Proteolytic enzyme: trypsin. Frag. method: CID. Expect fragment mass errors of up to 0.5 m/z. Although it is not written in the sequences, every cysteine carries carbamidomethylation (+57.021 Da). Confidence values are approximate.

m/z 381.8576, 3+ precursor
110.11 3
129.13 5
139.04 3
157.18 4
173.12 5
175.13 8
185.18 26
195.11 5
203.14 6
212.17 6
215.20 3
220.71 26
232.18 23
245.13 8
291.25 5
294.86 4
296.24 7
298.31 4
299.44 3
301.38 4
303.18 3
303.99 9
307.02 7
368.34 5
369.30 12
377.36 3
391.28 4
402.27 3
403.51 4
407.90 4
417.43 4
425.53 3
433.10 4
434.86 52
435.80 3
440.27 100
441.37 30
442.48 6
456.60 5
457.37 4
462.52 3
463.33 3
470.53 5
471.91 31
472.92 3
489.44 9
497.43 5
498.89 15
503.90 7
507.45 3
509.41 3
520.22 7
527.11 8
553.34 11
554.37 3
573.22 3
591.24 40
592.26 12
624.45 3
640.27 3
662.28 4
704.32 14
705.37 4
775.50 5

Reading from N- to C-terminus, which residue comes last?
Arginine (R).

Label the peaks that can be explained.
mz,ion
175.13,y1 +R
232.18,y2 +G
369.30,y3 +H
440.27,y4 +A
220.71,y4²⁺
553.34,y5 +I
624.45,y6 +A
377.36,y7²⁺ +E
434.86,y8²⁺ +D
498.89,y9²⁺ +K
391.28,b3 +M(ox)KD
520.22,b4 +E
591.24,b5 +A
296.24,b5²⁺
704.32,b6 +I
775.50,b7 +A
573.22,b5-H2O
185.18,y3²⁺ or y5³⁺
110.11,Imm-H
441.37,y4 13C
554.37,y5 13C
592.26,b5 13C
705.37,b6 13C

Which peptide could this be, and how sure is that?
* M(ox)KDEAIAHGR [near certain]

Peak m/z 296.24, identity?
It is b5²⁺ at m/z 296.24: the first 5 residues (MKDEA), charge 2+.

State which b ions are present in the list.
b3, b4, b5, b6 and b7.

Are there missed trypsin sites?
1 missed: after K2.